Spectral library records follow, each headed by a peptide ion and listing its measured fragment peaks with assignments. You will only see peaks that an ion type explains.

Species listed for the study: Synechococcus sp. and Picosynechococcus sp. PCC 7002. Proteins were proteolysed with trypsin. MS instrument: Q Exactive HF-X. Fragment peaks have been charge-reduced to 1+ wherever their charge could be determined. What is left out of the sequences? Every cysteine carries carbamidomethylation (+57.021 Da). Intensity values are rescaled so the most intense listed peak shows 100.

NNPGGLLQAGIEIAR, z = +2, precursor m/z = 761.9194
1294.743 / 100 = y13
970.564 / 79 = y9
857.481 / 76 = y8
729.423 / 59 = y7
658.385 / 41 = y6
1197.691 / 38 = y12
229.093 / 33 = b2
325.187 / 33 = int PGGL
212.102 / 25 = int NP
1140.666 / 24 = y11
212.066 / 18 = b2-NH3
438.269 / 16 = int PGGLL
423.163 / 15 = b5-NH3
309.120 / 12 = b3-NH3
536.246 / 11 = b6-NH3
1083.652 / 10 = y10
246.156 / 10 = y2
359.239 / 10 = y3
488.285 / 8 = y4
201.098 / 7 = a2
649.323 / 7 = b7-NH3
553.273 / 7 = b6
840.456 / 7 = y8-NH3
366.141 / 6 = b4-NH3
228.135 / 6 = int GGL
566.331 / 5 = int PGGLLQ
326.144 / 5 = b3
601.365 / 4 = y5
Estimated confidence: confident

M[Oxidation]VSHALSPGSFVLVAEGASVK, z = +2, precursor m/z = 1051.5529
1360.749 / 100 = y14
2102.084 / 53 = p
1447.762 / 50 = y15
655.317 / 32 = b6
661.346 / 30 = y7
742.354 / 28 = b7
542.238 / 27 = b5
590.320 / 24 = y6
1560.843 / 22 = y16
471.200 / 19 = b4
461.271 / 19 = y5
1631.915 / 15 = y17
724.343 / 15 = b7-H2O
478.241 / 15 = b5-CH4SO
678.352 / 12 = b7-CH4SO
1441.754 / 11 = b14
1019.545 / 10 = p-CH4SO++
760.417 / 9 = y8
246.180 / 9 = y2
1342.678 / 9 = b13
333.212 / 9 = y3
514.245 / 7 = a5
615.296 / 7 = b12++
Estimated confidence: confident